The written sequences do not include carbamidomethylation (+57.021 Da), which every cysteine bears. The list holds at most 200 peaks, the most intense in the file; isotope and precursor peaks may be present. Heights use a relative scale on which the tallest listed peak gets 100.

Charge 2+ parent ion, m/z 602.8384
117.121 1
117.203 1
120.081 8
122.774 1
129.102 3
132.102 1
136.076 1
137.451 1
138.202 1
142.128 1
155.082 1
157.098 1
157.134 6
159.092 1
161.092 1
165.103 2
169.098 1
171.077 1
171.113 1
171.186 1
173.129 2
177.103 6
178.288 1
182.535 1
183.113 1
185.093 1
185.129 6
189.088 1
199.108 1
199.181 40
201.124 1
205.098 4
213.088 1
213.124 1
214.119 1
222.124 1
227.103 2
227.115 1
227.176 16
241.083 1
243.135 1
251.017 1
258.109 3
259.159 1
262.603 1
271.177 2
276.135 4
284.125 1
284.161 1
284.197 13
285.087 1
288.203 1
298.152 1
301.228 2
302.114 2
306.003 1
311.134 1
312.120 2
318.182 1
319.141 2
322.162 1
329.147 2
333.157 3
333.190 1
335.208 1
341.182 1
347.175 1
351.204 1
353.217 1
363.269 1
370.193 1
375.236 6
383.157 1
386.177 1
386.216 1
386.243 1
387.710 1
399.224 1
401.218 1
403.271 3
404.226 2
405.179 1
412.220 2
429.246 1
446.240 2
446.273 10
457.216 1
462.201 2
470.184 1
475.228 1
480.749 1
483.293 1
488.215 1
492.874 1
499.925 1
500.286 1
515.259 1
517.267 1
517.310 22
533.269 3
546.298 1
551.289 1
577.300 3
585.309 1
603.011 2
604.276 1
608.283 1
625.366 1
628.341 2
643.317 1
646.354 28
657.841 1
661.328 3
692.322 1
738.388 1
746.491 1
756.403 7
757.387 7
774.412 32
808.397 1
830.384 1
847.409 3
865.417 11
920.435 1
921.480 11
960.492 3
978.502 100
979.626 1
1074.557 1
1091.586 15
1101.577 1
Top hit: ILGFQEAASRL (very high)
PTMs: none
Formula: C54H89N15O16
Theoretical neutral mass: 1203.6612 Da
Matched intensity: 75%
Backbone bonds with an ion: 10 of 10
Source protein: 18S rRNA aminocarboxypropyltransferase (CELE_F52C12.2, Q95X18)
Location: 177-187
Taxon: Caenorhabditis elegans
Order not fixed by the main ion series: none
Annotated peaks: 132.102 y1, 288.203 y2, 375.236 y3, 446.273 y4, 517.310 y5, 259.159 y5²⁺, 646.354 y6, 774.412 y7, 387.710 y7²⁺, 921.480 y8, 978.502 y9, 1091.586 y10, 546.298 y10²⁺, 227.176 b2, 284.197 b3, 271.177 y2-NH3, 429.246 y4-NH3, 500.286 y5-NH3, 628.341 y6-H2O, 756.403 y7-H2O, 757.387 y7-NH3, 960.492 y9-H2O, 480.749 y9-H2O²⁺, 1074.557 y10-NH3, 199.181 a2, 171.113 LG internal, 177.103 GF-CO internal, 205.098 GF internal, 258.109 QE internal, 276.135 FQ internal, 311.134 QEA-H2O internal, 318.182 LGF internal, 329.147 QEA internal, 333.157 GFQ internal, 386.216 AASR internal, 405.179 FQE internal, 446.240 LGFQ internal, 462.201 GFQE internal, 120.081 immonium F

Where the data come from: Species of origin: Caenorhabditis elegans. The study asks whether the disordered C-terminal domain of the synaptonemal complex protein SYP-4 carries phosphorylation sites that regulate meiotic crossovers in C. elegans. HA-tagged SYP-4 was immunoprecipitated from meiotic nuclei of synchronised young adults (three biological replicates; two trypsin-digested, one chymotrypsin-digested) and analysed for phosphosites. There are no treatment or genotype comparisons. Experimental condition: strain: syp-4::ha(ie29); gfp::cosa-1(meIs8); genotype: HA-tagged SYP-4, GFP-tagged COSA-1; material: meiotic nuclei from germline; time: young adult (48 hours after L1); medium: peptone-enriched nematode growth medium with E. coli OP50; treatment: bait: anti-HA antibody (SYP-4::HA); extract: anti-HA immunoprecipitation, in-gel digestion. Proteolysis: chymotrypsin.